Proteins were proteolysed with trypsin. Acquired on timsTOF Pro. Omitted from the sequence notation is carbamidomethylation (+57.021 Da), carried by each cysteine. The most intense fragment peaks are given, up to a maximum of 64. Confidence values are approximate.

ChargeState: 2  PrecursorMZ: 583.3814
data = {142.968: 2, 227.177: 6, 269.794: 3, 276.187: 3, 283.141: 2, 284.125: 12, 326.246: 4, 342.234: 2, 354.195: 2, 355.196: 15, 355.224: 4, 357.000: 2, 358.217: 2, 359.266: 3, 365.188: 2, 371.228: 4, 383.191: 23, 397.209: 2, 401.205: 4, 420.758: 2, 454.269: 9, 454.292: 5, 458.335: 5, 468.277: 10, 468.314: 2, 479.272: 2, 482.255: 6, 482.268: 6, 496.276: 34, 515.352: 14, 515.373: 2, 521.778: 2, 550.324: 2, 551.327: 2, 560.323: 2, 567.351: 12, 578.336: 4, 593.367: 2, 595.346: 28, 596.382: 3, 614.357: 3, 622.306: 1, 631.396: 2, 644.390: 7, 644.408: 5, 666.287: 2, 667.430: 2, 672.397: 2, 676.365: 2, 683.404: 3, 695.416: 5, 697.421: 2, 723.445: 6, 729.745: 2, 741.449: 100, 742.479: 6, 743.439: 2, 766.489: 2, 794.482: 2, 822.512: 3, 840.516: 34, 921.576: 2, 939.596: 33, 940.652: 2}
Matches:
1. LLVVPEGVLVK: confident, 99%
Elemental formula: C56H100N12O14
Precursor error: +0.0 ppm
Explained intensity: 67%
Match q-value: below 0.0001
Observed mass: 1164.748 Da
Order not fixed by the main ion series: L9-K11
Peak identities:
  227.18 b2
  284.13 internal-PEG
  326.25 b3
  342.23 y3-NH3
  359.27 y3
  371.23 y7++
  383.19 internal-VPEG
  420.76 y8++
  458.34 y4
  496.28 internal-PEGVL
  515.35 y5
  595.35 internal-PEGVLV
  644.39 y6
  723.45 y7-H2O
  741.45 y7
  822.51 y8-H2O
  840.52 y8
  921.58 y9-H2O
  939.60 y9